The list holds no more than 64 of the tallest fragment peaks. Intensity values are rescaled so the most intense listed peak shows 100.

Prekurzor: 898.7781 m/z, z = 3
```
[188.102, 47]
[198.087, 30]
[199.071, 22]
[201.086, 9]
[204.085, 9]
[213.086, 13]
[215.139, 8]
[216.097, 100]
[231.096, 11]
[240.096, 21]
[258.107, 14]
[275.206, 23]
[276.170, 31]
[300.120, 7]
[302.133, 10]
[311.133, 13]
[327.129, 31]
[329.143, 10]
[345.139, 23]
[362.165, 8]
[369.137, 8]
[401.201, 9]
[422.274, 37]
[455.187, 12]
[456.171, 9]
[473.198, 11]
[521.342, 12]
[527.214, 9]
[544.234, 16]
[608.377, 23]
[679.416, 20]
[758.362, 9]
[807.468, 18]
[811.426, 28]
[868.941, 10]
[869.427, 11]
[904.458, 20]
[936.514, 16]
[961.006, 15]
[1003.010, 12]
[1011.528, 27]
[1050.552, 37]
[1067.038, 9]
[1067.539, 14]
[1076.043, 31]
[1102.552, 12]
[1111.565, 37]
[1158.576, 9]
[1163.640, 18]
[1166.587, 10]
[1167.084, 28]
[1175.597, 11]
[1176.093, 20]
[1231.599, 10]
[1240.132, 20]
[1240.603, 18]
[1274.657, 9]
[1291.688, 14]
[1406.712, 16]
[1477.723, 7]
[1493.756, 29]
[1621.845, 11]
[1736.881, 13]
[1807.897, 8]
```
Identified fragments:
m/z 275.206: y2 +KK
m/z 422.274: y3 +F
m/z 521.342: y4 +V
m/z 608.377: y5 +S
m/z 679.416: y6 +A
m/z 807.468: y7 +Q
m/z 936.514: y8 +E
m/z 1050.552: y9 +N
m/z 1163.640: y10 +L
m/z 1291.688: y11 +Q
m/z 1406.712: y12 +D
m/z 1493.756: y13 +S
m/z 1621.845: y14 +K
m/z 811.426: y14++
m/z 1736.881: y15 +D
m/z 868.941: y15++
m/z 1807.897: y16 +A
m/z 904.458: y16++
m/z 961.006: y17++ +L
m/z 1011.528: y18++ +T
m/z 1076.043: y19++ +E
m/z 1111.565: y20++ +A
m/z 1175.597: y21++ +Q
m/z 216.097: b2 +NT
m/z 345.139: b3 +E
m/z 473.198: b4 +Q
m/z 544.234: b5 +A
m/z 1274.657: y11-NH3
m/z 1003.010: y18-NH3++
m/z 1067.038: y19-H2O++
m/z 1067.539: y19-NH3++
m/z 1102.552: y20-H2O++
m/z 1166.587: y21-H2O++
m/z 1167.084: y21-NH3++
m/z 1231.599: y22-NH3++
m/z 198.087: b2-H2O
m/z 199.071: b2-NH3
m/z 327.129: b3-H2O
m/z 455.187: b4-H2O
m/z 456.171: b4-NH3
m/z 527.214: b5-NH3
m/z 188.102: a2
m/z 201.086: int. AE
m/z 213.086: int. TE-H2O
m/z 215.139: int. TL
m/z 231.096: int. TE
m/z 240.096: int. EQ-H2O
m/z 258.107: int. EQ
m/z 276.170: int. FK
m/z 302.133: int. AET
m/z 311.133: int. EQA-H2O
m/z 329.143: int. EQA
m/z 401.201: int. TLAD
m/z 1176.093: y21++ iso1
Top hit: NTEQAETLADKSDQLNEQASVFKK (99%)
Precursor mass error: -0.7 ppm
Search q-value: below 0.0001
Protein's organism: Phaeodactylum tricornutum
Stretches of unproven order: N1-T2

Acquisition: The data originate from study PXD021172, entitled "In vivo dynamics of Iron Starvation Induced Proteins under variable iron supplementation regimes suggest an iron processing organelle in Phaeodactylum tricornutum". Sample: Phaeodactylum tricornutum. Recorded for this sample: material: cells. Peptides were generated by digestion with trypsin. Data were collected on Q Exactive Plus.